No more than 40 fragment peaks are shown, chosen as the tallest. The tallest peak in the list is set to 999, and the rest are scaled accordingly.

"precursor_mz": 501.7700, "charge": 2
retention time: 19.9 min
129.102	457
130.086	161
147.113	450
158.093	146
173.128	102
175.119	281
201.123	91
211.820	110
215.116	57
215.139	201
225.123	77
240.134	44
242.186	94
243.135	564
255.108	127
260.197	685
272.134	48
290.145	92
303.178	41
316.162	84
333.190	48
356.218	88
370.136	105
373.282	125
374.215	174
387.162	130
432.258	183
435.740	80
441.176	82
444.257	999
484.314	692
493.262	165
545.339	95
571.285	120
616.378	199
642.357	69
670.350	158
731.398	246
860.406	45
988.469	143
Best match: DRDAIVTGR
Conf.: confident
Close rivals: none in contention
Modifications: none
Chemical formula: C40H71N15O15
Monoisotopic mass: 1001.5254 Da
Precursor mass error: +0.0 ppm
Explained intensity: 46%
Bond coverage: 7 of 8
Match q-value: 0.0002
Protein match: Probable nitronate monooxygenase (fabK, Q18B39)
Organism: Clostridioides difficile
Observed mass: 1001.525 Da
Residues whose order the peaks leave open: T7-G8
Fragment matches:
* 175.12 = y1
* 333.19 = y3
* 432.26 = y4
* 545.34 = y5
* 616.38 = y6
* 731.40 = y7
* 444.26 = y8^2+
* 272.13 = b2
* 387.16 = b3
* 571.29 = b5
* 670.35 = b6
* 158.09 = y1-NH3
* 215.12 = y2-NH3
* 316.16 = y3-NH3
* 435.74 = y8-NH3^2+
* 255.11 = b2-NH3
* 370.14 = b3-NH3
* 441.18 = b4-NH3
* 642.36 = a6
* 493.26 = precursor-NH3^2+
* 173.13 = internal-VT-CO
* 201.12 = internal-VT

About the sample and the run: This one is from Clostridioides difficile 630. The sample: strain: 630; material: spores; extract: total spore proteins, urea 8 M. The protein sample was treated with trypsin for digestion. Spectra were acquired by HCD fragmentation; the instrument was Q Exactive HF.